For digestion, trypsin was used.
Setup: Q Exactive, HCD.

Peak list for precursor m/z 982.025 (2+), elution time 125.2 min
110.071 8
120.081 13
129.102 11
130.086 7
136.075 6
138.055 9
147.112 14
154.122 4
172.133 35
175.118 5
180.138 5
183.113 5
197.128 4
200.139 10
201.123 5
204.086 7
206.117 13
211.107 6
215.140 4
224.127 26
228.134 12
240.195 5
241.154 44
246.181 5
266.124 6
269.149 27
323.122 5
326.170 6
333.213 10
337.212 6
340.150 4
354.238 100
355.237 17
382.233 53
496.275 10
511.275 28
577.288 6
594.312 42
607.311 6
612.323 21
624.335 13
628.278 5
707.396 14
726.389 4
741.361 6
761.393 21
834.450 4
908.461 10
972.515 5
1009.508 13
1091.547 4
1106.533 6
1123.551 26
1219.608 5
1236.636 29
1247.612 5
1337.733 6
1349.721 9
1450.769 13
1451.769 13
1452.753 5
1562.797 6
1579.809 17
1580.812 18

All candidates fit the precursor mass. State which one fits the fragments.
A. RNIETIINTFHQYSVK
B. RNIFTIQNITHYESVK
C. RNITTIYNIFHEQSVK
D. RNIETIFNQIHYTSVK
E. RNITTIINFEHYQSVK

RNIETIINTFHQYSVK, choice A.

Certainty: confident
Assignments: 110.071 -> imm(H) | 120.081 -> imm(F) | 129.102 -> y1-H2O | 130.086 -> y1-NH3 | 136.075 -> imm(Y) | 147.112 -> y1 | 246.181 -> y2 | 333.213 -> y3 | 496.275 -> y4 | 607.311 -> y5-NH3 | 624.335 -> y5 | 761.393 -> y6 | 908.461 -> y7 | 1009.508 -> y8 | 1106.533 -> y9-NH3 | 1123.551 -> y9 | 1219.608 -> y10-NH3 | 1236.636 -> y10 | 1349.721 -> y11 | 1450.769 -> y12 | 1451.769 -> y12 13C | 1579.809 -> y13 | 1580.812 -> y13 13C